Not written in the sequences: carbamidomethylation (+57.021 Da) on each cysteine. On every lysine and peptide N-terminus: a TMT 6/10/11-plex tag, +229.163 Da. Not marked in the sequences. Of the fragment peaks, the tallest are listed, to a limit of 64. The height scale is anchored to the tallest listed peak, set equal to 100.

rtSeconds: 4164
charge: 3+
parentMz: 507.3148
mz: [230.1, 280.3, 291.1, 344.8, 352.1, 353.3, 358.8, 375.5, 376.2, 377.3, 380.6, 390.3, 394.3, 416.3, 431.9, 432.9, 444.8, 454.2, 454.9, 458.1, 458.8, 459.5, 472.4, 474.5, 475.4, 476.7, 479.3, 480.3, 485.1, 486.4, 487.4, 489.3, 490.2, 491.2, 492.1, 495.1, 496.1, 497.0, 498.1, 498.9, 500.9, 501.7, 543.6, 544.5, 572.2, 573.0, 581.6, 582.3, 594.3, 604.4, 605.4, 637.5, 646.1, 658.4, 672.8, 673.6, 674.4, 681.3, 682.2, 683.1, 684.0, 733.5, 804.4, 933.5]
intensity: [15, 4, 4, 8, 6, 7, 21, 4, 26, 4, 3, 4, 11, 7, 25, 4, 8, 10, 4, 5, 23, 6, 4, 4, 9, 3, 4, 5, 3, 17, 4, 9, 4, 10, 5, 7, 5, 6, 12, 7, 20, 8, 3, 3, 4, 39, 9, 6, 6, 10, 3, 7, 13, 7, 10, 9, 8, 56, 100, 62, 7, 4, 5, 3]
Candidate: KEAELDK
Probability correct: 99%
Monoisotopic mass: 1518.9226 Da
Error: -0.0 ppm
Share of listed intensity explained: 17%
Cleavages seen: 6 of 6
Stretches of unproven order: none
Annotated peaks: 358.8 b2(2+) or y4-17(2+), 376.2 y1, 377.3 y1 isotope, 491.2 y2, 573.0 b6(2+), 604.4 y3, 605.4 y3 isotope, 733.5 y4, 804.4 y5, 933.5 y6

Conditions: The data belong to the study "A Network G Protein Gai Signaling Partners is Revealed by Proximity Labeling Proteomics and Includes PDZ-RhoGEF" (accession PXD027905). The sample was taken from Homo sapiens. The study used BioID2 proximity labeling in intact cells to find proteins that selectively interact with the GTP-bound (active) form of Gαi1. Biotinylated proteins from cells expressing BioID2-tagged Gαi1 constructs, including a constitutively active mutant, were compared by TMT 10-plex quantitative proteomics. All conditions are multiplexed in one pooled, fractionated sample. Proteolysis: trypsin. Fragmentation: CID; instrument: Orbitrap Fusion. Fragments were measured at unit resolution, so match them within 0.5 m/z.